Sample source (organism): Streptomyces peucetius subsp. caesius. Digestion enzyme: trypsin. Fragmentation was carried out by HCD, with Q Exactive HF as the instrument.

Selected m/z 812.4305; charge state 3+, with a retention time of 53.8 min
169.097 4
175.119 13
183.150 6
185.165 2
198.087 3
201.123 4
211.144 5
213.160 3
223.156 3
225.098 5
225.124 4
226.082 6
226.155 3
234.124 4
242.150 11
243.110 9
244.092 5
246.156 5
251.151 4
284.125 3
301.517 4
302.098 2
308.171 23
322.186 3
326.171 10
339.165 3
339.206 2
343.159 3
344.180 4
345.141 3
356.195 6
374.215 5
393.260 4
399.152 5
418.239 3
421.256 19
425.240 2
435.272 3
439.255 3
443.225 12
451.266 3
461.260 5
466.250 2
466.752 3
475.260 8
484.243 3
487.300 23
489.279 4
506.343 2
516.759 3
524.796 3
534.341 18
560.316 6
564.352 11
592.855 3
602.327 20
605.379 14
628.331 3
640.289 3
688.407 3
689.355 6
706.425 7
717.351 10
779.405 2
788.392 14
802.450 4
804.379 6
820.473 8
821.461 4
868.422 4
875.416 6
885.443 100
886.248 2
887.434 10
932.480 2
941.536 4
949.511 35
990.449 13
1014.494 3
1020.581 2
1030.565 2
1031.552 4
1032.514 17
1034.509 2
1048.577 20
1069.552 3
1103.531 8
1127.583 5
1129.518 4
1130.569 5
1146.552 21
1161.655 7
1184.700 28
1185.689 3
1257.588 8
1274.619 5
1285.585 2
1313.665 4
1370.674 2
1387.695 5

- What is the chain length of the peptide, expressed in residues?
  Length: 22 residues.

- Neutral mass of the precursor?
  Computed: 2434.270 Da. Method: (m/z − 1.00728) × 3.

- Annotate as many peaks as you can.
  175.119: y1 +R
246.156: y2 +A
374.215: y3 +Q
487.300: y4 +L
602.327: y5 +D
717.351: y6 +D
788.392: y7 +A
885.443: y8 +P
443.225: y8^2
1032.514: y9 +F
516.759: y9^2
1146.552: y10 +N
1274.619: y11 +Q
1387.695: y12 +L
779.405: y21^3
308.171: b3 +VAH
421.256: b4 +L
534.341: b5 +I
605.379: b6 +A
706.425: b7 +T
820.473: b8 +N
949.511: b9 +E
475.260: b9^2
1048.577: b10 +V
524.796: b10^2
1161.655: b11 +L
868.422: y8-NH3
1014.494: y9-H2O
1129.518: y10-NH3
1257.588: y11-NH3
1370.674: y12-NH3
688.407: b7-H2O
802.450: b8-H2O
932.480: b9-NH3
466.250: b9-H2O^2
466.752: b9-NH3^2
1030.565: b10-H2O
393.260: a4
506.343: a5
1020.581: a10
169.097: int. PA
185.165: int. VL-CO
213.160: int. VL
223.156: int. HL-CO
226.082: int. NE-H2O
242.150: int. LQ
243.110: int. QN
244.092: int. NE
251.151: int. HL
284.125: int. PAD
302.098: int. ADD
322.186: int. AHL
343.159: int. NEV
345.141: int. TNE
356.195: int. LQN
399.152: int. PADD
435.272: int. AHLI
640.289: int. PADDLQ

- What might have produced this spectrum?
  VAHLIATNEVLQNFPADDLQAR (0.99)